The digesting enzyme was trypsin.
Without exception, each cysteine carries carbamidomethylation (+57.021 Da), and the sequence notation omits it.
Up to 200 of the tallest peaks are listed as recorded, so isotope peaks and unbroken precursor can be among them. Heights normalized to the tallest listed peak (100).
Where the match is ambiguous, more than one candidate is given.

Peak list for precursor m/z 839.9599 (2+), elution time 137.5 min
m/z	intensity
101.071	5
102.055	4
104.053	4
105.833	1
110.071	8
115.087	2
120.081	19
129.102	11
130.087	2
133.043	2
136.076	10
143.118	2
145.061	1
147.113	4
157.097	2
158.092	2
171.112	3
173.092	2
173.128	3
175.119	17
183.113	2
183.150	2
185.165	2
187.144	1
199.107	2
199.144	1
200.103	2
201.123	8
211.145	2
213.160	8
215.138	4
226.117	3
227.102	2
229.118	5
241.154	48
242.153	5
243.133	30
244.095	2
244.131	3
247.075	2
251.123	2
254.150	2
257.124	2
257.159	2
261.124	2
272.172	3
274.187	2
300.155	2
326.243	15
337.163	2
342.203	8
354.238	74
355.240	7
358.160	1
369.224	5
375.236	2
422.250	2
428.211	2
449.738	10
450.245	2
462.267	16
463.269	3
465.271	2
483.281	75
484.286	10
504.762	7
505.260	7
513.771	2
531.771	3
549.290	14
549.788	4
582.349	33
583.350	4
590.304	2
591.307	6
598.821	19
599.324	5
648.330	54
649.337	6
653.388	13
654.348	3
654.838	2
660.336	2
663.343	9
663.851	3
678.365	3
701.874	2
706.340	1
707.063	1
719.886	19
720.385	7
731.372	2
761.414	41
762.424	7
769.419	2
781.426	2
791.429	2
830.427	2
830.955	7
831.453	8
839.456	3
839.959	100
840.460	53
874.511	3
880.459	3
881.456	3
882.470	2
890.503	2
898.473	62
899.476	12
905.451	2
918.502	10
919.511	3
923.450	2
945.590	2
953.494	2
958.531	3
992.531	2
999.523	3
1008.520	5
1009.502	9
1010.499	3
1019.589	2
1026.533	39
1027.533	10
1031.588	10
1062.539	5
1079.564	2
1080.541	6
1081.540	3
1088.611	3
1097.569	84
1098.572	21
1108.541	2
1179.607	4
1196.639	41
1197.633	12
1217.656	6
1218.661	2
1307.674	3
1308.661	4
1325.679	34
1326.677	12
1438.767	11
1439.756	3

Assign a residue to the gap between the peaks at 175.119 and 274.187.
Subtraction gives 99.068, which matches the residue mass of valine (V) (99.068).

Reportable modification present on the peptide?
The answer is yes: formylation on the N-terminus.

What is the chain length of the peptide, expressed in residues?
Residues: 15.

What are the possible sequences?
{"(fo)-LVLEVAQHLGESTVR": 0.90}

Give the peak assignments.
101.07 = Imm-Q | 102.06 = Imm-E | 110.07 = Imm-H | 143.12 = int(VA-28) | 158.09 = y1-17 | 171.11 = int(VA) | 173.13 = int(TV-28) | 175.12 = y1 | 183.11 = int(TV-18) | 200.10 = int(AQ) | 201.12 = int(TV) | 213.16 = a2 | 215.14 = int(LE-28) | 229.12 = int(EV) | 241.15 = b2 | 243.13 = int(LE) | 257.16 = y2-17 | 274.19 = y2 | 300.16 = int(EVA) | 326.24 = a3 | 337.16 = int(AQH) | 342.20 = int(VLE) | 354.24 = b3 | 355.24 = b3 M+1 | 375.24 = y3 | 428.21 = int(EVAQ) | 449.74 = y8^2+ | 450.25 = int(AQHL) | 462.27 = y4 | 463.27 = y4 M+1 | 465.27 = b4-18 | 483.28 = b4 | 484.29 = b4 M+1 | 504.76 = y9-18^2+ | 505.26 = y9-17^2+ | 513.77 = y9^2+ | 549.29 = y10^2+ | 549.79 = y10^2+ M+1 | 582.35 = b5 | 583.35 = b5 M+1 | 590.30 = y11-17^2+ | 591.31 = y5 | 598.82 = y11^2+ | 599.32 = y11^2+ M+1 | 648.33 = y6 | 649.34 = y6 M+1 | 653.39 = b6 | 663.34 = y12^2+ | 719.89 = y13^2+ | 720.39 = y13^2+ M+1 | 761.41 = y7 | 762.42 = y7 M+1 | 769.42 = y14^2+ | 830.96 = p-18^2+ | 831.45 = p-17^2+ | 839.96 = p^2+ | 840.46 = p^2+ M+1 | 880.46 = y8-18 | 881.46 = y8-18 M+1 | 890.50 = a8 | 898.47 = y8 | 899.48 = y8 M+1 | 918.50 = b8 | 919.51 = b8 M+1 | 1008.52 = y9-18 | 1009.50 = y9-17 | 1010.50 = y9-17 M+1 | 1026.53 = y9 | 1027.53 = y9 M+1 | 1031.59 = b9 | 1079.56 = y10-18 | 1080.54 = y10-17 | 1081.54 = y10-17 M+1 | 1088.61 = b10 | 1097.57 = y10 | 1098.57 = y10 M+1 | 1179.61 = y11-17 | 1196.64 = y11 | 1197.63 = y11 M+1 | 1217.66 = b11 | 1218.66 = b11 M+1 | 1307.67 = y12-18 | 1308.66 = y12-17 | 1325.68 = y12 | 1326.68 = y12 M+1 | 1438.77 = y13

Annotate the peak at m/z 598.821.
Assignment for m/z 598.821: y11^2+, i.e. the last 11 residues (VAQHLGESTVR), charge 2+.

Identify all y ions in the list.
y1, y2, y3, y4, y5, y6, y7, y8, y9, y10, y11, y12, y13 and y14.

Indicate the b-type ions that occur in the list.
b2, b3, b4, b5, b6, b8, b9, b10 and b11.